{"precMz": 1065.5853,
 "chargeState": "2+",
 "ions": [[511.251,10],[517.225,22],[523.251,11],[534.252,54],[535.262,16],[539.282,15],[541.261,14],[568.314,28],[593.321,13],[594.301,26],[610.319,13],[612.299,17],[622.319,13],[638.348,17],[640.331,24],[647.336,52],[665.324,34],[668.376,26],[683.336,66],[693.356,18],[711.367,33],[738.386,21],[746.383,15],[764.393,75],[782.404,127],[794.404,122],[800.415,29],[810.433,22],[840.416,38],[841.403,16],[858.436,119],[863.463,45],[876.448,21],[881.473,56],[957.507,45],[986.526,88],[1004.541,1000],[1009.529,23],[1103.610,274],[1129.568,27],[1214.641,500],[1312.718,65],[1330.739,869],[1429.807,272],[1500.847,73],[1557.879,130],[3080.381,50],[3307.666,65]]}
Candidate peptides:
1. AATVETGAVVQVPLFINTGDK: 90%
Formula: C95H156N24O31
Matched intensity: 79%
Backbone bonds with an ion: 8 of 20
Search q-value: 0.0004
From protein: Elongation factor P (efp, Q18BA9)
Observed mass: 2129.156 Da
Peaks accounted for: 534.252 y5 | 647.336 y6 | 794.404 y7 | 1004.541 y9 | 1103.610 y10 | 1330.739 y12 | 1429.807 y13 | 1500.847 y14 | 800.415 b9 | 517.225 y5-NH3 | 986.526 y9-H2O | 1214.641 y11-NH3 | 1312.718 y12-H2O | 612.299 b7-H2O | 683.336 b8-H2O | 782.404 b9-H2O | 881.473 b10-H2O | 1009.529 b11-H2O

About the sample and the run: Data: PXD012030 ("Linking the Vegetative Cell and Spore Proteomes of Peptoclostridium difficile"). Sample source (organism): Clostridioides difficile 630. Proteolysis: trypsin.